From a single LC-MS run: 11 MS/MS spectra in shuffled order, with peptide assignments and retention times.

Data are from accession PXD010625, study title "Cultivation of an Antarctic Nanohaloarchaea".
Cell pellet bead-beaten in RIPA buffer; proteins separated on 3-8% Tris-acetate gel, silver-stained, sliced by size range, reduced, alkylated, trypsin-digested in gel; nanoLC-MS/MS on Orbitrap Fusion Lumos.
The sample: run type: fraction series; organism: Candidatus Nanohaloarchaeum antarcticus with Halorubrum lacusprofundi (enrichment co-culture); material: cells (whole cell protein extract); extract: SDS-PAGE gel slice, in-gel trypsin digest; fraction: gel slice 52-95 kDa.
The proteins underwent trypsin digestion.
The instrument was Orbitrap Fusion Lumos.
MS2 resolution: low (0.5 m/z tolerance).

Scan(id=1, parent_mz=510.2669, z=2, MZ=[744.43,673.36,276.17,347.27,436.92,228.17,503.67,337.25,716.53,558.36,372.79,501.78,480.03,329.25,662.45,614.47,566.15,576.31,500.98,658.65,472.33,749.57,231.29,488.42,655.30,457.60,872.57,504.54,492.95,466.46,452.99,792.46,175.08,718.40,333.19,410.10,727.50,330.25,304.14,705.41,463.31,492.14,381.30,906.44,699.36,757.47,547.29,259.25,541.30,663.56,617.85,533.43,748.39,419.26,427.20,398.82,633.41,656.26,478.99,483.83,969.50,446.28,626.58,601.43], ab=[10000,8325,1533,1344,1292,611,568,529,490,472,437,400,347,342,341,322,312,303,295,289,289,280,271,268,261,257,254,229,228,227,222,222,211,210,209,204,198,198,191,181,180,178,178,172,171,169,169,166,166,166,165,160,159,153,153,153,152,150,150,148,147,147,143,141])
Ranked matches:
- FKAPNESAR, 0.99
Peak assignments:
y1 175.08
y2-H2O 228.17
b2 276.17
b3-H2O 329.25
y3 333.19
y6++ 337.25
b3 347.27
y7++ 372.79
y8++ 436.92
y5 576.31
y6-H2O 655.30
y6 673.36
y7 744.43
y8 872.57
Elution time: 21.3 minutes

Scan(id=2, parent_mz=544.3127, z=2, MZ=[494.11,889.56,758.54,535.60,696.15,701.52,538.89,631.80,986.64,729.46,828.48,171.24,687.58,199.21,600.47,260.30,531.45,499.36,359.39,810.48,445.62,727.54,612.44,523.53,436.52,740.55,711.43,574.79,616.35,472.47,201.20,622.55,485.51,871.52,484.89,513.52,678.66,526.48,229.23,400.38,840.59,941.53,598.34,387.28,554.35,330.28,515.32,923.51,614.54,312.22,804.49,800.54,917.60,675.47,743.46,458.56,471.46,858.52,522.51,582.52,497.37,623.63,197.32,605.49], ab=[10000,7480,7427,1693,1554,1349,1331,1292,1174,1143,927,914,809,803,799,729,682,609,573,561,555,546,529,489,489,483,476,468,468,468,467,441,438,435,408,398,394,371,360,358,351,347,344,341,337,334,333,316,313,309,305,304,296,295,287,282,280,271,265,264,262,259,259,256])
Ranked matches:
- TPMGTQIVLK, 0.99
Peak assignments:
a2 171.24
b2 199.21
y2 260.30
b3-H2O 312.22
b3 330.28
y3 359.39
b4 387.28
y4 472.47
y9++ 494.11
parent-H2O++ 535.60
b6-H2O 598.34
y5 600.47
b6 616.35
y6 701.52
b7-H2O 711.43
b7 729.46
y7-H2O 740.55
y7 758.54
a8 800.54
b8-H2O 810.48
b8 828.48
y8-H2O 871.52
y8 889.56
b9-H2O 923.51
b9 941.53
y9 986.64
Elution time: 30.1 minutes

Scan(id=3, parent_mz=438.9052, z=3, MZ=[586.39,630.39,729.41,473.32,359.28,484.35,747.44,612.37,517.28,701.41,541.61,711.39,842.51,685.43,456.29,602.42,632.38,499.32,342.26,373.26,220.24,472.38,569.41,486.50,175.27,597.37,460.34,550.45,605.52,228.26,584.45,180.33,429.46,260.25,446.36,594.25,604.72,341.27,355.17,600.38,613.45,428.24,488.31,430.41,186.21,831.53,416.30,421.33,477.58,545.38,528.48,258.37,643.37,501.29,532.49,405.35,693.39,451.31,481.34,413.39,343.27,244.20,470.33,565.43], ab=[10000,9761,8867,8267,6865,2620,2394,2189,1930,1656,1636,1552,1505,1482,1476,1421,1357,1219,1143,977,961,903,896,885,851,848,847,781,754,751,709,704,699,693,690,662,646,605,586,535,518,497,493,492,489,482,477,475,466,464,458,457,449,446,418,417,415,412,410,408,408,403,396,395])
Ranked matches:
- KEDGSLVLNPSR, 0.99
Peak assignments:
y1 175.27
y2-H2O 244.20
y3-H2O 341.27
y3-NH3 342.26
y3 359.28
b3 373.26
y4-NH3 456.29
y4 473.32
b5-H2O 499.32
b5 517.28
y5-NH3 569.41
y5 586.39
b6-H2O 612.37
b6-H2O iso1 613.45
b6 630.39
y6 685.43
b7-H2O 711.39
b7 729.41
b8 842.51
Elution time: 25.8 minutes

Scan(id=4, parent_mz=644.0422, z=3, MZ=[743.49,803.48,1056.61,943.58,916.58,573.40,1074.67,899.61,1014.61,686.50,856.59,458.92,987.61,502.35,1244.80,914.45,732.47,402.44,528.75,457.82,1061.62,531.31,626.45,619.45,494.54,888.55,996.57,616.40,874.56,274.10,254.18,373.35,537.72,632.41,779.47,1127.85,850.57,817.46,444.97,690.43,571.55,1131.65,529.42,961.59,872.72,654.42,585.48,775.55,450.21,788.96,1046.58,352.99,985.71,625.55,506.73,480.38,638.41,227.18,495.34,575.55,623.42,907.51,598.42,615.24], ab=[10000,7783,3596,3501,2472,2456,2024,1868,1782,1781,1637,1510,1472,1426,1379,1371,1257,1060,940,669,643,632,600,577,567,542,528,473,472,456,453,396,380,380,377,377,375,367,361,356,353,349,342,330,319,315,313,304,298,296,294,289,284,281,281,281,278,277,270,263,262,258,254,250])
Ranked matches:
- LRADYLAIASLGLAEVVR, 0.99
Peak assignments:
y3 373.35
b7++ 402.44
b8++ 458.92
b9++ 494.54
y4 502.35
b10-H2O++ 528.75
y5 573.40
b5 619.45
y6 686.50
b6 732.47
y7 743.49
b15++ 779.47
b7 803.48
y8 856.59
a8 888.55
b8-NH3 899.61
b8 916.58
y9 943.58
b9 987.61
y10 1014.61
b10-H2O 1056.61
b10 1074.67
y11 1127.85
b12 1244.80
Elution time: 41.8 minutes

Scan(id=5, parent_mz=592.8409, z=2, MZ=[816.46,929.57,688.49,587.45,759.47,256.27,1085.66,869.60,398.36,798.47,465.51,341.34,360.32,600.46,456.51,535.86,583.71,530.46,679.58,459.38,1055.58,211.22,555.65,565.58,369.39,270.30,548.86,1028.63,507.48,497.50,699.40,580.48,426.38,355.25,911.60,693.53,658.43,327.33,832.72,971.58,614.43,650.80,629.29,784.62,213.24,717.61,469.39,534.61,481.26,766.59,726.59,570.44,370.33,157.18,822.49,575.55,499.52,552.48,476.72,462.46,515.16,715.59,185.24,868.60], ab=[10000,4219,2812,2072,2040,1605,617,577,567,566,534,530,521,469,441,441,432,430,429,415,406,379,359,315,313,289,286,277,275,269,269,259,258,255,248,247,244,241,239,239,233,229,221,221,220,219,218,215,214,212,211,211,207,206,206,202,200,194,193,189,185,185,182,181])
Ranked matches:
- VGVLGATGAVGQR, 0.99
Peak assignments:
b3 256.27
a4 341.34
y3 360.32
b4 369.39
a5 398.36
b5 426.38
y4 459.38
a6 469.39
b6 497.50
y5 530.46
b7-H2O 580.48
y6 587.45
y7 688.49
b9 726.59
y8 759.47
y9-H2O 798.47
y9 816.46
y10-H2O 911.60
y10 929.57
y11 1028.63
y12 1085.66
Elution time: 28.1 minutes

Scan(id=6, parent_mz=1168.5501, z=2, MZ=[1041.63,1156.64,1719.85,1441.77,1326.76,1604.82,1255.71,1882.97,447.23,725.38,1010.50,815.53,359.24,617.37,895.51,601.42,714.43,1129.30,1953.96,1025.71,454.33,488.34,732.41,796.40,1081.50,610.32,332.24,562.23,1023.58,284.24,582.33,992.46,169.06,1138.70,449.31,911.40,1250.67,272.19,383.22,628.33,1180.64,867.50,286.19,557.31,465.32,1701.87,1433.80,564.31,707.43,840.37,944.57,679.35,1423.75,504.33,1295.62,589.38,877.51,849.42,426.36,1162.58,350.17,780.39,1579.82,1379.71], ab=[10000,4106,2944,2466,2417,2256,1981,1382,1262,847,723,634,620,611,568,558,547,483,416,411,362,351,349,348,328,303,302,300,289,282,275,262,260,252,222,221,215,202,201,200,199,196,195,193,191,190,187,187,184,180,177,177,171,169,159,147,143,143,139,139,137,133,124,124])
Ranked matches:
- GLDPAYDYDAVDPETLLESPR, 0.99
Peak assignments:
y2 272.19
b3 286.19
y3 359.24
b4 383.22
b5 454.33
y4 488.34
y5 601.42
b6 617.37
b7 732.41
y7 815.53
b8 895.51
y8 944.57
b9-H2O 992.46
b9 1010.50
y9-H2O 1023.58
y9 1041.63
b10 1081.50
y10-H2O 1138.70
y10 1156.64
b11-H2O 1162.58
b11 1180.64
y11 1255.71
b12 1295.62
y12 1326.76
y13-H2O 1423.75
y13 1441.77
y14 1604.82
y15-H2O 1701.87
y15 1719.85
y16 1882.97
y17 1953.96
Elution time: 38.3 minutes

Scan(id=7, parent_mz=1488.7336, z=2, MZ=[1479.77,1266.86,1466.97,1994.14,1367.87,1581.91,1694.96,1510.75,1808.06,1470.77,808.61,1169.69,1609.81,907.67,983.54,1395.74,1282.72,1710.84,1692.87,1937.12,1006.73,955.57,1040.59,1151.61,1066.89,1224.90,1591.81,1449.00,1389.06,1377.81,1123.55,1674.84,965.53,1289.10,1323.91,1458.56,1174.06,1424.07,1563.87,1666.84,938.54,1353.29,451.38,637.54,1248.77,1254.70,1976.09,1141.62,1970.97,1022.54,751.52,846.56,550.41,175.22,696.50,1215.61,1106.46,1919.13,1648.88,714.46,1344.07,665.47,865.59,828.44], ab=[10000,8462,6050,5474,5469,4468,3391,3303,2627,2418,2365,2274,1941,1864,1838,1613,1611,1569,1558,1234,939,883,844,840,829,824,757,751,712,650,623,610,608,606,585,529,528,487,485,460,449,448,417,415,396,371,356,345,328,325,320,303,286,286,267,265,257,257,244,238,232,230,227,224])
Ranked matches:
- EAAEETTNHGELLDVTPYVVGNSVYLR, 0.99
Peak assignments:
y1 175.22
y3 451.38
y4 550.41
y5 637.54
b7-H2O 714.46
y6 751.52
y7 808.61
b8-H2O 828.44
b8 846.56
y8 907.67
a9 955.57
b9-H2O 965.53
b9 983.54
y9 1006.73
b10-H2O 1022.54
b10 1040.59
a11 1141.62
b11-H2O 1151.61
b11 or y10 1169.69
y11-H2O 1248.77
a12 1254.70
y11 1266.86
b12 1282.72
y24++ 1353.29
y12 1367.87
b13-H2O 1377.81
y25++ 1389.06
b13 1395.74
y13-H2O 1449.00
y13 1466.97
parent-H2O++ 1479.77
b14 1510.75
y14-H2O 1563.87
y14 1581.91
b15-H2O 1591.81
b15 1609.81
b16-H2O 1692.87
y15 1694.96
b16 1710.84
y16 or b17 1808.06
y17-H2O 1919.13
y17 1937.12
b18 1970.97
y18-H2O 1976.09
y18 1994.14
Elution time: 36.9 minutes

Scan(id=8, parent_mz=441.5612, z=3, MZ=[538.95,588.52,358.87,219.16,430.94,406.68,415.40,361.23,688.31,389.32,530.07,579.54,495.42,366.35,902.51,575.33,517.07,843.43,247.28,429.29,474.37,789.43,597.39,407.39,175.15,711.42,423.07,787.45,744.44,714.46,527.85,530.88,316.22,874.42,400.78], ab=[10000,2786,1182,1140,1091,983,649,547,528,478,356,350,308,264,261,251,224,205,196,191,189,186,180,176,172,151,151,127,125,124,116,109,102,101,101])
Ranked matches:
- FVSEERADTLR, 0.99
Peak assignments:
a2 219.16
y3 389.32
y7++ 430.94
y8++ 495.42
y9++ 538.95
y5 575.33
y10-H2O++ 579.54
y10++ 588.52
y7-NH3 843.43
Elution time: 24.0 minutes

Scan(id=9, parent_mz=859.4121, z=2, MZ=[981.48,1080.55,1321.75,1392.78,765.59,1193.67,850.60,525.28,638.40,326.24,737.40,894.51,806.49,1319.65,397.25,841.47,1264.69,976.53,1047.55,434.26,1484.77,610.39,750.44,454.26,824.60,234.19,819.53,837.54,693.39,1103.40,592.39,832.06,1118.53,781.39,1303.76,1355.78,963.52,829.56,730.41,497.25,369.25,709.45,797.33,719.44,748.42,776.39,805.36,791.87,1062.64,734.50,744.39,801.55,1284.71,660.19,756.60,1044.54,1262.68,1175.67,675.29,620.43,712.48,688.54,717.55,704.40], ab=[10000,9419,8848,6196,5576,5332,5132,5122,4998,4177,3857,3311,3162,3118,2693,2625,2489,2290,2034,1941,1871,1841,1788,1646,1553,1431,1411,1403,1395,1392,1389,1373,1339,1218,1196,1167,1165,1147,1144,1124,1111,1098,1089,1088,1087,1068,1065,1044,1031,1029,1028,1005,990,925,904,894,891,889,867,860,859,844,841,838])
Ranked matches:
- MGHAGAIVSGSGTGTAESK, 0.99
Peak assignments:
y2 234.19
b3 326.24
a4 369.25
b4 397.25
y4 434.26
b5 454.26
a6 497.25
b6 525.28
y6 592.39
a7 610.39
b7-H2O 620.43
b7 638.40
y7 693.39
a8 709.45
b8-H2O 719.44
b8 737.40
y8 750.44
y17++ 765.59
b9-H2O 806.49
b9 824.60
y9 837.54
parent-H2O++ 850.60
y10 894.51
y11-H2O 963.52
y11 981.48
y12 1080.55
y13-H2O 1175.67
y13 1193.67
y14 1264.69
b15 1284.71
y15-H2O 1303.76
y15 1321.75
b16 1355.78
y16 1392.78
b17 1484.77
Elution time: 22.5 minutes

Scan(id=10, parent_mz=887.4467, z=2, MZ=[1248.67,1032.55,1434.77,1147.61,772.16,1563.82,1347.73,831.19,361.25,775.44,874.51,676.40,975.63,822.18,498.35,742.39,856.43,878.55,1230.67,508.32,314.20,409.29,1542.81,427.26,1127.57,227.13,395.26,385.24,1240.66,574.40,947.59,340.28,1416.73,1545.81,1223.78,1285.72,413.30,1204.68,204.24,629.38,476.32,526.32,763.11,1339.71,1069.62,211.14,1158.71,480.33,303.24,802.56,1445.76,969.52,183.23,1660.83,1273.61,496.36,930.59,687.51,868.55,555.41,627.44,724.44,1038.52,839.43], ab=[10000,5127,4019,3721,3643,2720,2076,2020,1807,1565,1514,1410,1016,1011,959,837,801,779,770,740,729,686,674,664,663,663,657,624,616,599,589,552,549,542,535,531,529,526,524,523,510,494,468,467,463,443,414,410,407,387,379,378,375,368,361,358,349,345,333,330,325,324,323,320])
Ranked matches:
- LPESVTDGTVVTVDGER, 0.99
Peak assignments:
a2 183.23
b2 211.14
b3 340.28
y3 361.25
b4-H2O 409.29
b4 427.26
y4 476.32
a5 498.35
b5-H2O 508.32
b5 526.32
y11++ 574.40
b6 627.44
y6 676.40
b7-H2O 724.44
b7 742.39
y7 775.44
y16-H2O++ 822.18
y16++ 831.19
y8-H2O 856.43
y8 874.51
parent-H2O++ 878.55
y9 975.63
y10 1032.55
y11 1147.61
y12-H2O 1230.67
y12 1248.67
y13 1347.73
y14-H2O 1416.73
y14 1434.77
y15-H2O 1545.81
y15 1563.82
y16 1660.83
Elution time: 30.4 minutes

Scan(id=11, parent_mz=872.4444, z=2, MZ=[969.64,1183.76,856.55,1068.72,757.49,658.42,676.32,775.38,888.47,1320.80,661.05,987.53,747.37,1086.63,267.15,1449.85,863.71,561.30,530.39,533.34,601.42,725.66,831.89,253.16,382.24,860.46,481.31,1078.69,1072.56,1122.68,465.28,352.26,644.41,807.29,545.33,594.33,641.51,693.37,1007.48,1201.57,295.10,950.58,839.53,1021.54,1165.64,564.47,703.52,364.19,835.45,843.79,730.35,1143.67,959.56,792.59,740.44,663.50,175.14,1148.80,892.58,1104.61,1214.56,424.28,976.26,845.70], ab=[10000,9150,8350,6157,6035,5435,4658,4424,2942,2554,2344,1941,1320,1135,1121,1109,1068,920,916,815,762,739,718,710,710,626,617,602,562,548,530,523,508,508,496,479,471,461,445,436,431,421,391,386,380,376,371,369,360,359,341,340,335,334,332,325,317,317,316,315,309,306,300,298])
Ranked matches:
- MYEHDVIVVGAGGAGLR, 0.99
Peak assignments:
y1 175.14
a2 267.15
b2 295.10
b3 424.28
y6 530.39
a4 533.34
b4 561.30
y7 601.42
y8 658.42
y14++ 661.05
b5 676.32
y15++ 725.66
y9-NH3 740.44
a6 747.37
y9 757.49
b6 775.38
y10-NH3 839.53
y10 856.55
a7 860.46
parent-H2O++ 863.71
b7 888.47
a8 959.56
y11 969.64
b8 987.53
y12 1068.72
b9 1086.63
b10 1143.67
y13-H2O 1165.64
y13 1183.76
b11 1214.56
y14 1320.80
y15 1449.85
Elution time: 30.7 minutes